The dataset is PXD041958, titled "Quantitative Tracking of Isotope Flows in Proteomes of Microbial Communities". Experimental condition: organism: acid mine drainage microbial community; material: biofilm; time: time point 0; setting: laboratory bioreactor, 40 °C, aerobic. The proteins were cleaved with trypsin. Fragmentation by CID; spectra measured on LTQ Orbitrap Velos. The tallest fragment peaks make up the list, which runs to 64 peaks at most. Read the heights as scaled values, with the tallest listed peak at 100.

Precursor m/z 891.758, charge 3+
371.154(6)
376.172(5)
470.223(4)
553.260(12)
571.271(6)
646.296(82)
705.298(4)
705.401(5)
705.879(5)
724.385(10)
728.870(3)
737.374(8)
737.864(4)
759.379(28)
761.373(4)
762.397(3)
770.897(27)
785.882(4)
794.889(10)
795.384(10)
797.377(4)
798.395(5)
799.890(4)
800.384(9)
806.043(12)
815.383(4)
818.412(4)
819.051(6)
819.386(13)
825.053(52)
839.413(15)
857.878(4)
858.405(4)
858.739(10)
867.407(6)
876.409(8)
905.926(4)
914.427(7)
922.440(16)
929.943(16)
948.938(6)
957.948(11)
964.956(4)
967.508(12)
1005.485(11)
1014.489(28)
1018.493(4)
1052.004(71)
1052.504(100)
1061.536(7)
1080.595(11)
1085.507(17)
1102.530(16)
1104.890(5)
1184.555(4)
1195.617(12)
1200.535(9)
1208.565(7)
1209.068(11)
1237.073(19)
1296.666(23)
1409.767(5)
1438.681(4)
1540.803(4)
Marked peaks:
m/z 371.154: internal-TGPD
m/z 470.223: b5
m/z 553.260: b6-H2O
m/z 571.271: b6
m/z 646.296: y5
m/z 737.374: b13++
m/z 759.379: y6
m/z 785.882: b14-H2O++
m/z 794.889: b14++
m/z 795.384: b14++ 13C
m/z 797.377: b8-H2O
m/z 799.890: y12++
m/z 806.043: y19+++
m/z 815.383: b8
m/z 825.053: y20+++
m/z 858.739: y21+++
m/z 867.407: b15-H2O++
m/z 876.409: b15++
m/z 922.440: y7
m/z 929.943: y14++
m/z 948.938: b16-H2O++
m/z 957.948: b16++
m/z 1005.485: b17-H2O++
m/z 1014.489: b17++
m/z 1052.004: y16++
m/z 1052.504: y16++ 13C
m/z 1085.507: y8
m/z 1102.530: y17++
m/z 1184.555: b20++
m/z 1200.535: y9
m/z 1208.565: y19++
m/z 1209.068: y19++ 13C
m/z 1237.073: y20++
Candidate sequences:
1. VTGPDTPFPYRLEDYYLPNEMR (99%)
Formula: C122H177N29O37S | Calculated monoisotopic mass: 2672.2581 Da | Explained intensity: 73% | Cleavages seen: 13 of 21 | Precursor neutral mass: 2672.252 Da | Order taken from the database: P4-D5, P7-F8, P9-Y10, R11-E13, P18-E20, M21-R22